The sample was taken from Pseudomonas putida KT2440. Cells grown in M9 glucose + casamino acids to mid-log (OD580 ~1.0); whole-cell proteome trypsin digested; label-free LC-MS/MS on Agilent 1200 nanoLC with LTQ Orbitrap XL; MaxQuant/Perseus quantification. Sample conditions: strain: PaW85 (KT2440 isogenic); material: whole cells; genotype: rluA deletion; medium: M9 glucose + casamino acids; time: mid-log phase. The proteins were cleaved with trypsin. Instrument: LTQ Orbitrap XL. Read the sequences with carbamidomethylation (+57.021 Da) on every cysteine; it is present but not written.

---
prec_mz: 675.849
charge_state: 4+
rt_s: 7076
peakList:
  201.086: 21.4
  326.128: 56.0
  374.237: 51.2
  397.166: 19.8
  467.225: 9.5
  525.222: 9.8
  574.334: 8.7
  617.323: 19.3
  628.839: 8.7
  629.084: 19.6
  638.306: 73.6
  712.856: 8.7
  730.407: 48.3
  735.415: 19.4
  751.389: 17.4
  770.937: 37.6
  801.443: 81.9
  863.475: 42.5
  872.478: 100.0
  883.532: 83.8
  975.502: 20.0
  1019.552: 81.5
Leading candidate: MGHAGAIISGGKGTADEKFAALQDAGVK
ID confidence: highly likely
Not ruled out: none found
Calculated monoisotopic mass: 2699.3701 Da
Cleavages seen: 13 of 27
Taxon: Pseudomonas putida
Order taken from the database: M1-H3, G5-A6, S9-D16, Q23-D24, A25-K28
Annotation:
* 872.478 = y9
* 801.443 = y8
* 1019.552 = y10
* 638.306 = b7
* 326.128 = b3
* 374.237 = y4
* 730.407 = y7
* 975.502 = y20²⁺
* 397.166 = b4
* 617.323 = y6
* 751.389 = b8
* 525.222 = b6
* 712.856 = b16²⁺
* 574.334 = y11²⁺